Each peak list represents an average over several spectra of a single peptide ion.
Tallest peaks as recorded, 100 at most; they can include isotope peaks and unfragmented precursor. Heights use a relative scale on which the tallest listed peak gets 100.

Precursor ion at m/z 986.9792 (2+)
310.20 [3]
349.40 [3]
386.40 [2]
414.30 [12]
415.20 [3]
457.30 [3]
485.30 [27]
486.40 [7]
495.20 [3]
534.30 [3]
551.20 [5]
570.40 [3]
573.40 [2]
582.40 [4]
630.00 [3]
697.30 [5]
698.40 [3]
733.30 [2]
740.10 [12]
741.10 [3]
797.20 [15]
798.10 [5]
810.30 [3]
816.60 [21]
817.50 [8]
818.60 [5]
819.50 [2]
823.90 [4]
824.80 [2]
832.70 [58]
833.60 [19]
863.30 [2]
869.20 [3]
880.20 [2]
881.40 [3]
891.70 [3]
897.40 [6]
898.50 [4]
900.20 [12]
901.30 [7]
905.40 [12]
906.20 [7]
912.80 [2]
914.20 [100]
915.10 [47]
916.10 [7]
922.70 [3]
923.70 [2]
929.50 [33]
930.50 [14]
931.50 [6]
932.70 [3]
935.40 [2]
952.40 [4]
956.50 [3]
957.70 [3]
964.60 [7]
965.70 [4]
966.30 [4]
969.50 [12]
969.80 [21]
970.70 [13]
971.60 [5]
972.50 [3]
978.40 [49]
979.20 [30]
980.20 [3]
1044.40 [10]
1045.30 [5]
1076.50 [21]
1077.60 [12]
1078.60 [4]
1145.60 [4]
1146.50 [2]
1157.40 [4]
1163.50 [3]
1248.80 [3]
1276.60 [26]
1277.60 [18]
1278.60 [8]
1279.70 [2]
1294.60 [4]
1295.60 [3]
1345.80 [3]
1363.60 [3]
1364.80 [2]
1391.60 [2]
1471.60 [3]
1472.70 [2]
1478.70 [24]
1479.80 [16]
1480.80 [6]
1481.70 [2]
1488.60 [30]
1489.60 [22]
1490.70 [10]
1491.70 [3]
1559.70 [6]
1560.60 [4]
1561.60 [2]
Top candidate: RQEAPPHIFSISDNAYQ (99%)
Calculated monoisotopic mass: 1971.9439 Da
Explained intensity: 58%
Residues whose order the peaks leave open: R1-E3, H7-I8, N14-A15
Ions assigned: y2 at 310.20, b3 at 414.30, b3 M+1 at 415.20, a4 at 457.30, b4 at 485.30, b4 M+1 at 486.40, y4 at 495.20, y6 at 697.30, y6 M+1 at 698.40, b13++ at 740.10, y7 at 810.30, b15++ at 832.70, y8 at 897.40, y8 M+1 at 898.50, b16++ at 914.20, b8 at 929.50, b8 M+1 at 930.50, p-H2O++ at 978.40, y9 at 1044.40, y9 M+1 at 1045.30, b9 at 1076.50, b9 M+1 at 1077.60, b10-H2O at 1145.60, b10 at 1163.50, b11 at 1276.60, b11 M+1 at 1277.60, y11 at 1294.60, y11 M+1 at 1295.60, b12 at 1363.60, y12 at 1391.60, b13 at 1478.70, b13 M+1 at 1479.80, y13 at 1488.60, y13 M+1 at 1489.60, y14 at 1559.70, y14 M+1 at 1560.60

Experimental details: The biological source of the sample is Rattus norvegicus. Fragmentation technique: CID. Fragment masses are of low resolution, good to about 0.5 m/z.